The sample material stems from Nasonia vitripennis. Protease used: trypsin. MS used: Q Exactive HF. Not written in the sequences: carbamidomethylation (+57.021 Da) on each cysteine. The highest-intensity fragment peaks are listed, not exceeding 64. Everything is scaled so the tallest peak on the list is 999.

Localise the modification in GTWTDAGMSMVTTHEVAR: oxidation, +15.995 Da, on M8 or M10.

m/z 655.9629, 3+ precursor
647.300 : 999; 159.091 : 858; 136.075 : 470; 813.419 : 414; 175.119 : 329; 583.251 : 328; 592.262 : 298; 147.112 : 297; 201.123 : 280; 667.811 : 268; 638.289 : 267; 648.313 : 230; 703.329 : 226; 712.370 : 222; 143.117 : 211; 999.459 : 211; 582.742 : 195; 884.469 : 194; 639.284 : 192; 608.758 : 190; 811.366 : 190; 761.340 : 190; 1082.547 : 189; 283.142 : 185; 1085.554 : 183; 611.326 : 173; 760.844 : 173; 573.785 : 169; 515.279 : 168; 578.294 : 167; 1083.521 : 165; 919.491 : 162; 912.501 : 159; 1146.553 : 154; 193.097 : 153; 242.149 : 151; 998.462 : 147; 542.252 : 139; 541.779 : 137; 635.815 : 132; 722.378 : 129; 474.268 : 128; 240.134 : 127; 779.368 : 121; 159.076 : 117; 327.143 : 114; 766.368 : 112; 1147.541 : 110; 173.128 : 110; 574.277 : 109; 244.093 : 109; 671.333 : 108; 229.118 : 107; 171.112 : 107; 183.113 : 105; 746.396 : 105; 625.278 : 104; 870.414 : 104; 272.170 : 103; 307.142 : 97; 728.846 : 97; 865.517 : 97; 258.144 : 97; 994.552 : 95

The ions y10^2+ at 573.785 and y10 at 1146.553 fit M10 and not M8. Result: site M10, GTWTDAGMSM[Oxidation]VTTHEVAR.

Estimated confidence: 0.98
Peak assignments: 159.09 immonium W, 813.42 y7, 175.12 y1, 667.81 y12^2+, 703.33 y13^2+, 712.37 y6, 811.37 y15^2+, 761.34 y14^2+ iso1, 611.33 y5, 760.84 y14^2+, 573.79 y10^2+, 1146.55 y10, 541.78 y10-CH4SO^2+, 635.82 y12-CH4SO^2+, 474.27 y4, 779.37 y15-CH4SO^2+, 159.08 b2, 327.14 b3-H2O, 244.09 int DAG, 671.33 y13-CH4SO^2+, 728.85 y14-CH4SO^2+